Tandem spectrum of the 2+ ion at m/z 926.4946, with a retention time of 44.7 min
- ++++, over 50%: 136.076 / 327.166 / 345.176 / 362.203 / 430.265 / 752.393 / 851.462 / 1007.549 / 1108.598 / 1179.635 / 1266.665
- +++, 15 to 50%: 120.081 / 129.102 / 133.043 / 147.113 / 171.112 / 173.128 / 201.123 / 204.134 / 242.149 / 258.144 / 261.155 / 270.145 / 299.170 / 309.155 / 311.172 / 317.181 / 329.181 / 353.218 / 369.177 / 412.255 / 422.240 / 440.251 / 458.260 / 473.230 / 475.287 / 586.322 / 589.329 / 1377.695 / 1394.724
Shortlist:
1) IGSSIQSATGVVYNITGGK (confidence 99%)
Mods: none
Elemental formula: C80H134N22O28
Matched intensity: 86%
Cleavages seen: 16 of 18
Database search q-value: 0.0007
Residues whose order the peaks leave open: I1-G2, G10-V11
Peak assignments: y1 = 147.113; y2 = 204.134; y3 = 261.155; y4 = 362.203; y5 = 475.287; y6 = 589.329; y7 = 752.393; y8 = 851.462; y10 = 1007.549; y11 = 1108.598; y12 = 1179.635; y13 = 1266.665; y14 = 1394.724; b2 = 171.112; b3 = 258.144; b4 = 345.176; b5 = 458.260; b6 = 586.322; b14 = 1377.695; y1-18 = 129.102; b4-18 = 327.166; b5-18 = 440.251; a4 = 317.181; a5 = 430.265; int(SI-28) = 173.128; int(SI) = 201.123; int(IQ) = 242.149; int(SIQ-18) = 311.172; int(SIQ) = 329.181; Y immonium = 136.076

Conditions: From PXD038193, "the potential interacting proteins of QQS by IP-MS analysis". The sample comes from Arabidopsis thaliana. Recorded for this sample: material: anthers; time: flower stage 12-15; genotype: QQS overexpression (35S:QQS-Flag); extract: anti-FLAG immunoprecipitation. Proteolysis was carried out with trypsin. Precursors were fragmented using HCD; instrument: LTQ.